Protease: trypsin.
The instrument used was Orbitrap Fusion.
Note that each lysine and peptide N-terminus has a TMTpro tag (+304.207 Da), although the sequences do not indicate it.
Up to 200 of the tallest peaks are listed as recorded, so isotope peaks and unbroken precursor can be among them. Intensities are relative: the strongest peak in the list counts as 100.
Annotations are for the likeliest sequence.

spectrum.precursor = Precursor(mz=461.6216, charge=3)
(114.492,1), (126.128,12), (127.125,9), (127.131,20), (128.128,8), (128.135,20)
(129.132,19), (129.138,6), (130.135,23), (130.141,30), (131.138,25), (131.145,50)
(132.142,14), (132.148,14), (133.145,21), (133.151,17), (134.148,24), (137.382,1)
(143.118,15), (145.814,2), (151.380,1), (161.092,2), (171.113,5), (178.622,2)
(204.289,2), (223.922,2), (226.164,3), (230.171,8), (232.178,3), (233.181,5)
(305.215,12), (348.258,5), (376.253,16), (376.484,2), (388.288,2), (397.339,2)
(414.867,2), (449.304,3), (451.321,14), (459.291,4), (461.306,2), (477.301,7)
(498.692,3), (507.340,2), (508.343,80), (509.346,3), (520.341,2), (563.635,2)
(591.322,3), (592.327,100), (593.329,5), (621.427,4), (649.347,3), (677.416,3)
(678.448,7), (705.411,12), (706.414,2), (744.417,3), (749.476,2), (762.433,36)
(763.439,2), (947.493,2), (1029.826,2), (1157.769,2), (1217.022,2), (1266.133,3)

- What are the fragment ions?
  451.321 y1 +K, 226.164 y1(2+), 508.343 y2 +G, 621.427 y3 +L, 678.448 y4 +G, 376.253 b1 +A, 477.301 b2 +T, 592.327 b3 +D, 705.411 b4 +L, 762.433 b5 +G, 459.291 b2-18, 744.417 b5-18, 348.258 a1, 449.304 a2, 677.416 a4, 143.118 int(LG-28), 171.113 int(LG), 305.215 whole tag, 126.128 reporter, 127.125 reporter, 127.131 reporter, 128.128 reporter, 128.135 reporter, 129.132 reporter, 129.138 reporter, 130.135 reporter, 130.141 reporter, 131.138 reporter, 131.145 reporter, 132.142 reporter, 132.148 reporter, 133.145 reporter, 133.151 reporter, 134.148 reporter, 509.346 y2+i, 593.329 b3+i, 706.414 b4+i, 763.439 b5+i

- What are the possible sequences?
  ATDLGLGK, confident, 99%

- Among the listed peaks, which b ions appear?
  b1, b2, b3, b4 and b5.

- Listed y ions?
  y1, y2, y3 and y4.

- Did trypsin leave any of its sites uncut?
  None were missed.